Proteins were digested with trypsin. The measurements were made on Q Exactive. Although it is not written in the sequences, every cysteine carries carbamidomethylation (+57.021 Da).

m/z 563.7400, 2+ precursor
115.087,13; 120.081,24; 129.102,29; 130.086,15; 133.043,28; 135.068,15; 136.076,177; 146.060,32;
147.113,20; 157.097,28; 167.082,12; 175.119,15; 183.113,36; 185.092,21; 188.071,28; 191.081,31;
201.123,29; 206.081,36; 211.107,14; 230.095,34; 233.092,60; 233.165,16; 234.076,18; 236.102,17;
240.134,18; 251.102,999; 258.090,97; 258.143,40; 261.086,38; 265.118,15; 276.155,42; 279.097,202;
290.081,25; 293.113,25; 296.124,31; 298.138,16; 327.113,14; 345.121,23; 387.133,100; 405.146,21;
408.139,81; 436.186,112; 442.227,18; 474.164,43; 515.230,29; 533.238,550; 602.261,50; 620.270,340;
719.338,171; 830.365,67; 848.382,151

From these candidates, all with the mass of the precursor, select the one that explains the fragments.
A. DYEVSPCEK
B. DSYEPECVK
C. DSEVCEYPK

Answer: A

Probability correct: 0.99
Marked peaks: 147.11 = y1; 276.16 = y2; 436.19 = y3; 533.24 = y4; 620.27 = y5; 719.34 = y6; 848.38 = y7; 279.10 = b2; 408.14 = b3; 129.10 = y1-H2O; 130.09 = y1-NH3; 258.14 = y2-H2O; 515.23 = y4-H2O; 602.26 = y5-H2O; 830.37 = y7-H2O; 261.09 = b2-H2O; 251.10 = a2; 157.10 = internal SP-CO; 167.08 = internal SP-H2O; 185.09 = internal SP; 230.10 = internal PC-CO; 258.09 = internal PC; 265.12 = internal YE-CO; 290.08 = internal CE; 293.11 = internal YE; 327.11 = internal SPC-H2O; 345.12 = internal SPC; 387.13 = internal PCE; 474.16 = internal SPCE; 133.04 = immonium C(cam); 136.08 = immonium Y